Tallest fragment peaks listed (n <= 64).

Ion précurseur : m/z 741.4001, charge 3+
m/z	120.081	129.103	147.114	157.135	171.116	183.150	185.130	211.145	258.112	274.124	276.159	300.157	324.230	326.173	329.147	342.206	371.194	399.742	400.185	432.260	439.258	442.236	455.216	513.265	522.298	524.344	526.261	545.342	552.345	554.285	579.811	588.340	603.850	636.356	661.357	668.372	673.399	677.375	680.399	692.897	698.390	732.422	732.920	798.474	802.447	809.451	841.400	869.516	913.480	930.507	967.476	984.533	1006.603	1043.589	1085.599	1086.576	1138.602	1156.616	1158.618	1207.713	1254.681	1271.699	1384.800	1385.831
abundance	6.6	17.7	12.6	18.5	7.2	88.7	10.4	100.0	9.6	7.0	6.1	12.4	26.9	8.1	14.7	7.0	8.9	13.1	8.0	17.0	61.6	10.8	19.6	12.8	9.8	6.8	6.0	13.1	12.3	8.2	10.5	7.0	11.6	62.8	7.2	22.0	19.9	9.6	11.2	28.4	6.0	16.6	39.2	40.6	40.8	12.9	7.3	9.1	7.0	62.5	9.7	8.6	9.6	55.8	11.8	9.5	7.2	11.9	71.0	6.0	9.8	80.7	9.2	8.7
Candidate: ALDAAAPELDVATDAPLAEIQK
Match probability: 90%
Modified residues: none
Explained intensity: 18%
Backbone bonds with an ion: 13 of 21
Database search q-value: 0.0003
Protein: HD family phosphohydrolase (C3Y92_00340, A0A4P6HF39)
Protein positions: 33-54
Neutral mass: 2221.178 Da
Marked peaks: 147.114 is y1+ | 588.340 is y5+ | 798.474 is y7+ | 399.742 is y7++ | 869.516 is y8+ | 984.533 is y9+ | 1085.599 is y10+ | 1156.616 is y11+ | 185.130 is b2+ | 300.157 is b3+ | 371.194 is b4+ | 442.236 is b5+ | 513.265 is b6+ | 967.476 is b10+ | 129.103 is y1-H2O+ | 342.206 is y6-H2O++ | 1138.602 is y11-H2O+ | 157.135 is a2+

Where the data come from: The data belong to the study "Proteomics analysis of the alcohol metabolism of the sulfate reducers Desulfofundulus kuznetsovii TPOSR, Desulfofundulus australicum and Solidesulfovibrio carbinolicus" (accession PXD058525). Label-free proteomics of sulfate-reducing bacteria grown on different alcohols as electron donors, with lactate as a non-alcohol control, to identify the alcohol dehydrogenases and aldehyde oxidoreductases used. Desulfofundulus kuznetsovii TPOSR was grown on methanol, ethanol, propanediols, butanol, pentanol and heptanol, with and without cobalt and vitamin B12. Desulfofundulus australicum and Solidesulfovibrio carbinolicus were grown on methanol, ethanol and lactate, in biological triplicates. Sample details: material: cells; genotype: wild type; treatment: electron donor: ethanol; dose: 20 mM; medium: sulfate basal medium with cobalt and vitamin B12; time: mid-exponential phase. Digestion protease: trypsin. Peptides were fragmented with HCD and the spectra were recorded on Orbitrap Exploris 480.